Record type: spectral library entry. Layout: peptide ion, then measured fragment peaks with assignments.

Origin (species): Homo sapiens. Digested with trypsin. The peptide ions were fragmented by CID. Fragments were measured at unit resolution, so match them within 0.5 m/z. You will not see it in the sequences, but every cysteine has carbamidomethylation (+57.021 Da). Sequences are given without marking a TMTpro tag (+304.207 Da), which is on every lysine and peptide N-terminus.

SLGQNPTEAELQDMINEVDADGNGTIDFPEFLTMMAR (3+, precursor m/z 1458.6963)
609.51  11 y5
690.66  9 b4
804.67  23 b5
805.64  8 b5 13C
1088.29  17 b17++
1088.87  19
1095.77  100 y9
1096.75  62 y9 13C
1097.76  28
1098.74  8
1131.80  34 b8
1132.78  18 b8 13C
1202.86  20 b9
1203.86  12 b9 13C
1222.18  10 y22++
1222.73  18
1223.28  12
1223.78  7
1242.85  37 y10
1243.82  26 y10 13C
1244.81  13
1331.86  28 b10
1332.85  17 b10 13C
1333.84  6
1357.82  57 y11
1358.78  47 y11 13C
1359.78  24
1360.76  9
1402.29  7
1402.78  7
1403.25  6
1470.89  13 y12
1471.88  12 y12 13C
1472.83  7
1500.82  7
1501.33  7
1572.97  27 b12
1573.94  20 b12 13C
1574.87  10
1622.85  7
1623.35  8
1623.83  7
1628.91  13 y14
1629.90  12 y14 13C
1630.89  8
1631.85  8
1632.34  8
1632.80  6
1640.87  8
1641.35  8
1687.90  9 b13
1688.93  9
1799.88  7 y16
1800.92  9
1801.88  7
1818.92  9 b14
1819.94  9 b14 13C
1914.92  10 y17
1915.94  9 y17 13C
1916.94  6
1932.01  31 b15
1932.95  33 b15 13C
1933.98  18
1934.94  8
Probability correct: 0.99

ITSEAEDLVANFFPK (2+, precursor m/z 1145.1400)
451.31  12 y1
548.39  100 y2
549.34  39 y2 13C
662.29  18
695.46  29 y3
696.42  9 y3 13C
735.38  12 b4
806.49  18 b5
807.63  9 b5 13C
842.56  19 y4
843.48  11 y4 13C
881.44  11
935.52  16 b6
956.60  29 y5
957.59  15 y5 13C
1027.65  40 y6
1028.64  30 y6 13C
1029.72  10
1045.22  11
1050.57  37 b7
1051.54  32
1054.66  11
1062.96  13
1071.85  9
1075.83  11
1085.71  9
1088.55  9
1098.79  14
1099.84  15
1101.07  15
1115.63  30
1118.93  81
1120.00  25
1121.67  9
1126.71  14 y7
1163.65  27 b8
1164.67  12 b8 13C
1235.66  9
1239.65  25 y8
1240.79  27
1246.94  9
1259.64  11
1260.56  9
1262.76  51 b9
1263.72  45 b9 13C
1264.76  12
1281.57  30
1282.43  13
1303.27  44
1304.14  19
1307.65  10
1326.86  12
1333.68  26 b10
1334.68  22 b10 13C
1386.96  17
1388.06  11
1398.02  12
1447.78  17 b11
1448.79  18 b11 13C
1594.81  29 b12
1595.86  28 b12 13C
1741.91  44 b13
1742.90  52 b13 13C
1743.83  27
Probability correct: 0.99